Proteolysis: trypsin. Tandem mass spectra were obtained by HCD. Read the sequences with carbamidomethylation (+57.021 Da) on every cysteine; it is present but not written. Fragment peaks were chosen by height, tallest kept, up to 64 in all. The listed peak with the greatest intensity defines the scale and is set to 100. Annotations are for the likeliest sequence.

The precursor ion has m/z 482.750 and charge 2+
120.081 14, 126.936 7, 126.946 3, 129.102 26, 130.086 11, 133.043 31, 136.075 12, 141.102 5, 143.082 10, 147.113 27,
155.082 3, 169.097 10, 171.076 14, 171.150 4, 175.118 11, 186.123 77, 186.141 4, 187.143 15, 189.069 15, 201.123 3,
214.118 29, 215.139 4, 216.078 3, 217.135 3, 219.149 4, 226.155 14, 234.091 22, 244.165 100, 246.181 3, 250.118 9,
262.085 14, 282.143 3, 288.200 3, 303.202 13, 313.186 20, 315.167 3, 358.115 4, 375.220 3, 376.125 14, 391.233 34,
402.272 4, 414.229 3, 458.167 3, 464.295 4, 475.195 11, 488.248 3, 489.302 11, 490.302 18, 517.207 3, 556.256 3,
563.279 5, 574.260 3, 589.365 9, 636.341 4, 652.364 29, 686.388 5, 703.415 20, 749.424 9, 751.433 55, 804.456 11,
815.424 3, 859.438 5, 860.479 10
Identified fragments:
immonium F: 120.08
y1-H2O: 129.10
y1-NH3: 130.09
a1: 133.04
y1: 147.11
int NV-CO: 186.12
int NV: 214.12
y2-H2O: 226.16
a2: 234.09
y2: 244.17
b2: 262.09
int NVV: 313.19
int TNV: 315.17
b3-H2O: 358.12
b3: 376.13
y3: 391.23
b4-NH3: 458.17
b4: 475.20
y4: 490.30
b5-H2O: 556.26
b5: 574.26
y5: 589.37
y6-NH3: 686.39
y6: 703.42
y7: 804.46
Candidate: CTNVVFPK (confidence 99%)
Theoretical neutral mass: 963.4848 Da; Share of listed intensity explained: 63%; Order not shown by the fragments: none